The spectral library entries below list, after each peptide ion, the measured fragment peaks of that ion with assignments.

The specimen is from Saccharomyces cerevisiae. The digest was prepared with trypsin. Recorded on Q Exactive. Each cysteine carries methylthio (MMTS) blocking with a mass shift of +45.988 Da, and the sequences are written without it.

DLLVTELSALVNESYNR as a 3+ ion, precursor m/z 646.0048
'782.338' '100' [y6]
'201.122' '95' [a2]
'229.116' '84' [b2]
'881.409' '62' [y7]
'342.200' '40' [b3]
'539.253' '36' [y4]
'994.495' '32' [y8]
'668.295' '29' [y5]
'231.096' '29' [internal TE]
'1152.560' '29' [y10]
'920.537' '25'
'1065.529' '14' [y9]
'594.935' '11'
'185.164' '11'
'175.119' '11' [y1]
'765.303' '10' [y6-NH3]
'1265.639' '10' [y11]
'919.530' '10'
'136.075' '10' [Imm-Y]
'147.112' '10'
'187.144' '9'
'312.154' '9'
'1096.811' '9'
'157.133' '8'
'621.364' '8'
'244.167' '7'
'612.951' '7'
'297.182' '7'
'452.223' '7' [y3]
'158.964' '6'
Chance of being right: 0.99

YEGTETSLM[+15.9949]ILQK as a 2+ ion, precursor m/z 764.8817
'136.075' '100' [Imm-Y]
'265.118' '89' [a2]
'293.112' '54' [b2]
'388.253' '29' [y3]
'1078.580' '28' [y9]
'1236.650' '26' [y11]
'848.486' '24' [y7]
'147.112' '24' [y1]
'949.539' '23' [y8]
'129.102' '22' [y1-H2O]
'1172.640' '22'
'815.495' '20'
'501.340' '19' [y4]
'1079.600' '18'
'943.550' '17'
'1237.636' '16'
'130.086' '13' [y1-NH3]
'301.128' '13'
'258.145' '13' [y2-NH3]
'110.071' '13'
'270.107' '12'
'175.118' '12'
'350.133' '12' [b3]
'885.529' '12'
'784.492' '12' [y7-CH4SO]
'648.371' '12' [y5]
'207.112' '11'
'242.150' '11' [internal LQ]
'158.963' '10'
'202.084' '10'
'1014.573' '9'
'275.171' '9' [y2]
'761.458' '9' [y6]
'273.134' '9'
'1228.629' '6'
'141.065' '5' [internal GT-H2O]
'260.196' '5'
'926.535' '5'
'244.166' '5'
'756.373' '4' [parent-NH3 2+]
'120.081' '4'
'747.375' '4'
'1056.638' '4'
'1154.648' '4'
'374.210' '4' [internal LM[+15.9949]I]
'1060.551' '4'
'745.430' '4'
'244.092' '4'
'225.122' '4'
'247.107' '4'
'584.371' '4'
'159.076' '4' [internal GT]
'560.236' '3'
'243.132' '3'
'235.106' '3'
'637.302' '3'
'257.159' '3' [y2-H2O]
'261.127' '3' [internal LM[+15.9949]]
'399.147' '3'
'216.097' '3'
'401.478' '3'
'240.133' '3'
'107.967' '3'
'180.426' '3'
Chance of being right: 0.99